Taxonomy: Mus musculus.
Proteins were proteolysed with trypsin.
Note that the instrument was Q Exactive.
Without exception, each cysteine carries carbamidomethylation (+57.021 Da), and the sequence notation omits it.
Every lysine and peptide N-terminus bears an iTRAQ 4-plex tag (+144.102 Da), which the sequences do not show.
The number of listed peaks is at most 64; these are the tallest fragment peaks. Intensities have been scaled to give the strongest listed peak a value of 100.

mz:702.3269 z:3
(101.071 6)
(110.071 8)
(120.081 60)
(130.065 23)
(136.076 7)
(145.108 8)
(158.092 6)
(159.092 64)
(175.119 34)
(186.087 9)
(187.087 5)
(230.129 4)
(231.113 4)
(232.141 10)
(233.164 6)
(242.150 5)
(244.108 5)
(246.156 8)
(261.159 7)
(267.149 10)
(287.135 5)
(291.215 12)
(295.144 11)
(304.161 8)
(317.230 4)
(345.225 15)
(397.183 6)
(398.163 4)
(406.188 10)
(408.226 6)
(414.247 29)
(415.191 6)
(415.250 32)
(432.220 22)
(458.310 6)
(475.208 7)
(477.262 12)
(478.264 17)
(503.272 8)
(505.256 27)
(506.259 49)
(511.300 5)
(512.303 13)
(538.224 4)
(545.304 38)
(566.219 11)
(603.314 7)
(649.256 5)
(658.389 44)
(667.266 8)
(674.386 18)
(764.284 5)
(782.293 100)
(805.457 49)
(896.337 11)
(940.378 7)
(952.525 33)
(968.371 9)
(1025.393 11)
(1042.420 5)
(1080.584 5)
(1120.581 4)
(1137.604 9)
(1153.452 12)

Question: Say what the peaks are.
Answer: y1 at 175.12; y2 at 304.16; y3 at 432.22; y4 at 545.30; y5 at 658.39; y6 at 805.46; y7 at 952.53; y8 at 1080.58; y9 at 1137.60; b1 at 246.16; b2 at 406.19; b3 at 566.22; b4 at 667.27; b5 at 782.29; b6 at 968.37; b7 at 1025.39; b8 at 1153.45; y1-NH3 at 158.09; y2-NH3 at 287.14; y3-NH3 at 415.19; y9-NH3 at 1120.58; b4-H2O at 649.26; b5-H2O at 764.28; a3 at 538.22; a6 at 940.38; int. GQ at 186.09; int. FL-CO at 233.16; int. IQ at 242.15; int. WG at 244.11; int. FL at 261.16; int. FF-CO at 267.15; int. FF at 295.14; int. FFL at 408.23; imm Q at 101.07; imm F at 120.08; imm W at 159.09; whole tag at 145.11

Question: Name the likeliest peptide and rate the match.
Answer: TCCTDWGQFFLIQER (high, 99%)

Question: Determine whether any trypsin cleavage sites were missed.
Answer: None present.

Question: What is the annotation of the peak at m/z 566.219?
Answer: You are looking at b3 at m/z 566.219, which corresponds to the first 3 residues (TCC), charge 1+.